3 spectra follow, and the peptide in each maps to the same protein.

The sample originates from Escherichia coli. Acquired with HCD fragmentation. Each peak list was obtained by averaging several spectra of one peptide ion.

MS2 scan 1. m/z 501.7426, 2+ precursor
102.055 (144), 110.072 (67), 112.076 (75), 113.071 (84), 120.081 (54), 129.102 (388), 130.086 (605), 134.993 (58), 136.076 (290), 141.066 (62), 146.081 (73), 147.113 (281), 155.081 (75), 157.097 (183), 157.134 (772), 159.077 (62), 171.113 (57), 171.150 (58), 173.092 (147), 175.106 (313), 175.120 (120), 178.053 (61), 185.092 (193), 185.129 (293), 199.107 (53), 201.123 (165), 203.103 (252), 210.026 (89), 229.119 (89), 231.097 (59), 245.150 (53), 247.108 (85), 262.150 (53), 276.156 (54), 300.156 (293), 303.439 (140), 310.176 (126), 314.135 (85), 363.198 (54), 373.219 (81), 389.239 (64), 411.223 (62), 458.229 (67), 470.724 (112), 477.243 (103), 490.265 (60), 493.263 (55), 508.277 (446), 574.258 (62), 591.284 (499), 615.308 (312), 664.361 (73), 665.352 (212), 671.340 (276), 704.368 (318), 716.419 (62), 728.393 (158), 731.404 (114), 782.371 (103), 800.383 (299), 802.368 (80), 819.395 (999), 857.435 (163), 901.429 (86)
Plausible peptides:
  TTEYPTYK | 99%
Assigned peaks: y(1)-NH3 (130.086) | y(4) (508.277) | y(1)-H2O (129.102) | a(2) (175.106) | y(6) (800.383) | imm Y (136.076) | y(1) (147.113) | y(5) (671.340) | b(2) (203.103) | b(2)-H2O (185.092) | imm E (102.055) | y(2) (310.176) | y(6)-H2O (782.371) | y(7) (901.429) | b(3)-H2O (314.135) | y(3) (411.223) | y(4)-H2O (490.265)

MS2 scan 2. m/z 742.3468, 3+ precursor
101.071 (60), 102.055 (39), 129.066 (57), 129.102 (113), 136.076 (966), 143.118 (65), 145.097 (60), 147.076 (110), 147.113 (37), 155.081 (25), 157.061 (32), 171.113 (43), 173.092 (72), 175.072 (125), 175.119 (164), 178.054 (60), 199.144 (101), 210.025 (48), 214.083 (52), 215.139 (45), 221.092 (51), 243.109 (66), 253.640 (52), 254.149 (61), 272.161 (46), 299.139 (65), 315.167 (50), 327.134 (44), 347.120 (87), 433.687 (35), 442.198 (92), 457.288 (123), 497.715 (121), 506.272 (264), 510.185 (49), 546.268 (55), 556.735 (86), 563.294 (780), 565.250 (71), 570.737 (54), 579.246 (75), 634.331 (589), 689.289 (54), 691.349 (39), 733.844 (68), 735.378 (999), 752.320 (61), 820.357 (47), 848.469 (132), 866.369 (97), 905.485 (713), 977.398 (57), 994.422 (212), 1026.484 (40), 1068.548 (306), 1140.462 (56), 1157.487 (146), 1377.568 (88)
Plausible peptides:
  SSGDYNKNQYYGITAGPAYR | 99%
Assigned peaks: y(7) (735.378) | imm Y (136.076) | y(5) (563.294) | y(9) (905.485) | y(6) (634.331) | y(10) (1068.548) | y(4) (506.272) | b(9) (994.422) | y(1) (175.119) | b(10) (1157.487) | y(8) (848.469) | b(2) (175.072) | b(9)²⁺ (497.715) | a(2) (147.076) | b(8) (866.369) | b(12) (1377.568) | b(4) (347.120) | b(10)²⁺ (579.246) | internal-TA (173.092) | internal-NQ (243.109) | internal-GI-CO (143.118) | internal-YY-CO (299.139) | b(7) (752.320) | internal-GIT-H2O (254.149) | imm Q (101.071) | internal-TA-CO (145.097) | b(9)-NH3 (977.398) | internal-AG (129.066) | b(10)-NH3 (1140.462) | y(5)-NH3 (546.268) | b(12)²⁺ (689.289) | b(10)-NH3²⁺ (570.737) | y(4)²⁺ (253.640) | b(3)-H2O (214.083) | internal-YG (221.092) | b(5) (510.185) | internal-GIT (272.161) | internal-IT (215.139) | internal-YY (327.134) | internal-GI (171.113) | b(8)²⁺ (433.687) | b(2)-H2O (157.061) | internal-GP (155.081)

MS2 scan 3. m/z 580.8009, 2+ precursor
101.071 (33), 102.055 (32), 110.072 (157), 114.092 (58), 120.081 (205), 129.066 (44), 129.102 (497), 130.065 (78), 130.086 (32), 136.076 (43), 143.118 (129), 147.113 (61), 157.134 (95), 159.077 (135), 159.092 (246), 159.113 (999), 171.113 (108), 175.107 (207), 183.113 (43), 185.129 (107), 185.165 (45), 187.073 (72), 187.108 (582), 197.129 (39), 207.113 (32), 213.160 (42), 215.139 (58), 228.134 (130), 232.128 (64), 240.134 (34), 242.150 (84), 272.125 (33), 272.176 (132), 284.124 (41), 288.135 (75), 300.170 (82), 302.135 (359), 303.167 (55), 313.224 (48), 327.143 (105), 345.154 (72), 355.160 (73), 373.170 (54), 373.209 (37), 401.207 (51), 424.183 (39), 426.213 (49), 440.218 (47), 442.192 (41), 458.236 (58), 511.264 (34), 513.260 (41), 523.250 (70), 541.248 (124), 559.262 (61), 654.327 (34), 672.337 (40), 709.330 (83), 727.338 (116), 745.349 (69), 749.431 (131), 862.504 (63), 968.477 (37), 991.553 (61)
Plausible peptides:
  SVDVGTWIAGVG | 99%
Assigned peaks: a(2) (159.113) | b(2) (187.108) | b(3) (302.135) | imm W (159.092) | y(2) (175.107) | internal-GT (159.077) | internal-WI-CO (272.176) | internal-AGV (228.134) | b(7)-H2O (727.338) | internal-IA (185.129) | internal-GTW-H2O (327.143) | internal-IA-CO (157.134) | internal-IAG (242.150) | internal-WI (300.170) | internal-TW (288.135) | internal-GTW (345.154) | b(7) (745.349) | y(3) (232.128) | b(6) (559.262) | internal-GTWI (458.236) | y(4) (303.167) | internal-DVGT (373.170) | b(4) (401.207) | b(5)-H2O (440.218) | internal-AG (129.066) | b(3)-H2O (284.124) | a(4) (373.209) | b(10)-H2O (968.477) | internal-AG-CO (101.071) | internal-DVG (272.125)

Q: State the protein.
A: Outer membrane protein X (ompX, P0A917).

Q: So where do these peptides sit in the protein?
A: SSGDYNKNQYYGITAGPAYR (76-95), TTEYPTYK (115-122), SVDVGTWIAGVG (157-168).

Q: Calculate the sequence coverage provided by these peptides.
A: Sequence coverage: 40/171 residues, 23%.